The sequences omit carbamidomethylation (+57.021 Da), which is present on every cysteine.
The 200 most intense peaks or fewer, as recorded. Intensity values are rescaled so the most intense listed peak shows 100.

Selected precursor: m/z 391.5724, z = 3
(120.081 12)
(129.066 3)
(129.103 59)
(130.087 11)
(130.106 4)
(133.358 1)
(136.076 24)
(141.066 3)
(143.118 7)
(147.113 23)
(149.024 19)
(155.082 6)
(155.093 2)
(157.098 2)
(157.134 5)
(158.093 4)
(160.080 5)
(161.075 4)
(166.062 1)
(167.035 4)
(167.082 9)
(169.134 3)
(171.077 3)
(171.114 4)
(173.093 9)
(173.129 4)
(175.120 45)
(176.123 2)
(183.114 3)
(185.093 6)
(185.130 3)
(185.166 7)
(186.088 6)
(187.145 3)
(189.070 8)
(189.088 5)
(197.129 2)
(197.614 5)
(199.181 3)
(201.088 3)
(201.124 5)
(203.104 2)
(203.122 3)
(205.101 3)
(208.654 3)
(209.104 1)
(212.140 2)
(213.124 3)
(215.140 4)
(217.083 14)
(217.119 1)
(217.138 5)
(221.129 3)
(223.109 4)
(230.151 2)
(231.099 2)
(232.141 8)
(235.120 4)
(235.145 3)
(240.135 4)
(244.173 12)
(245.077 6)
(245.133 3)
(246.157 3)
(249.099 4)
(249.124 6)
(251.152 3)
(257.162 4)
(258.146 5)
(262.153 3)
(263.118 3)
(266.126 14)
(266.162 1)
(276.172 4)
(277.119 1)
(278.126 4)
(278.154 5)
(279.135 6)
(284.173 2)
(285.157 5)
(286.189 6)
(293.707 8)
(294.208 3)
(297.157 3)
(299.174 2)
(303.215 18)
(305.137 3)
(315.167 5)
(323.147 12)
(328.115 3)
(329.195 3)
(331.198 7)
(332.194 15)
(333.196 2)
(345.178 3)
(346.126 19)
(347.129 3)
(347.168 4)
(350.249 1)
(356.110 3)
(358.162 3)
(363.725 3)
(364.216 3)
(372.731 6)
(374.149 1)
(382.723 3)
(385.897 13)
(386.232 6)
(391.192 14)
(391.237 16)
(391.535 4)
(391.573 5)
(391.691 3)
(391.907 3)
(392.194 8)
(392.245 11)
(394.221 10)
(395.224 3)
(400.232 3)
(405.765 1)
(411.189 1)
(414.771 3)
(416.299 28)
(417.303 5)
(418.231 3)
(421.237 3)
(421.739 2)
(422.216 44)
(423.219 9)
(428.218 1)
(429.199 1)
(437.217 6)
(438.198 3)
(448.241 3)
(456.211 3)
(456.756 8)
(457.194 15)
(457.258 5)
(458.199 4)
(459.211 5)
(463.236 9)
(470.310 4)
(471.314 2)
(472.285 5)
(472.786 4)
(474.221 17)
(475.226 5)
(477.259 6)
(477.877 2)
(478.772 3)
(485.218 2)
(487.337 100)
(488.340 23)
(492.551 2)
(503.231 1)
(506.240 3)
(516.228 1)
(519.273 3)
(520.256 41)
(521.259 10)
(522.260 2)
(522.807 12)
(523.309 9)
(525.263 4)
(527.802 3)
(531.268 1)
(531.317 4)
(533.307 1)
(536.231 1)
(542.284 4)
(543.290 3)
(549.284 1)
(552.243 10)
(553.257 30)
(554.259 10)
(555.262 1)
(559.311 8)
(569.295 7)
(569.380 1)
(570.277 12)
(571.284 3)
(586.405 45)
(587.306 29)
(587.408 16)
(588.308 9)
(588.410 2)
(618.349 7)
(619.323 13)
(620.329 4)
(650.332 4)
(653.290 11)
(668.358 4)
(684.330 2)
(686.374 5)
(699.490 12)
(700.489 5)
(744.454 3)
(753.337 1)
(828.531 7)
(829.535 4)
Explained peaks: 158.093: y1-NH3; 173.093: b3^2+; 175.120: y1; 176.123: y1 iso1; 208.654: y3^2+; 212.140: b2-H2O; 213.124: b2-NH3; 230.151: b2; 244.173: y4^2+; 286.189: y2-NH3; 293.707: y5^2+; 294.208: y5^2+ iso1; 303.215: y2; 328.115: int TDE-H2O; 345.178: b3; 346.126: int TDE; 347.129: int TDE iso1; 350.249: y6^2+; 358.162: int DEI; 385.897: parent-NH3^3+; 386.232: parent-NH3^3+ iso1; 391.573: parent^3+; 391.907: parent^3+ iso1; 405.765: y7-H2O^2+; 414.771: y7^2+; 416.299: y3; 417.303: y3 iso1; 456.211: b4-H2O; 457.194: b4-NH3; 458.199: b4-NH3 iso1; 459.211: int TDEI; 470.310: y4-NH3; 471.314: y4-NH3 iso1; 472.285: y8^2+; 472.786: y8^2+ iso1; 474.221: b4; 475.226: b4 iso1; 487.337: y4; 488.340: y4 iso1; 522.807: y9^2+; 523.309: y9^2+ iso1; 559.311: a5; 569.295: b5-H2O; 569.380: y5-NH3; 570.277: b5-NH3; 571.284: b5-NH3 iso1; 586.405: y5; 587.306: b5; 587.408: y5 iso1; 588.308: b5 iso1; 588.410: y5 iso2; 668.358: b6-H2O; 686.374: b6; 699.490: y6; 700.489: y6 iso1; 828.531: y7; 829.535: y7 iso1
Best candidate: KTDEIVALKR, 99%
Modified residues: none; Theoretical neutral mass: 1171.6925 Da; Bonds covered: 9 of 9; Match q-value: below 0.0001

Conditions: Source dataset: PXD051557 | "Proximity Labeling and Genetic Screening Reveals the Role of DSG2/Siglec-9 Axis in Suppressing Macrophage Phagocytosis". Sample source (organism): Homo sapiens. A375 cells labeled with Siglec-9-APEX2-Fc or mutant bait (biotin-phenol/H2O2), lysed, biotinylated proteins enriched on streptavidin beads, on-bead trypsin digestion, C18 StageTip desalting; label-free LC-MS/MS on Q Exactive. The sample: strain: A375 melanoma cell line; material: cells; extract: streptavidin enrichment of biotinylated proteins. Protein cleavage by trypsin. Run on Q Exactive, fragmented with HCD.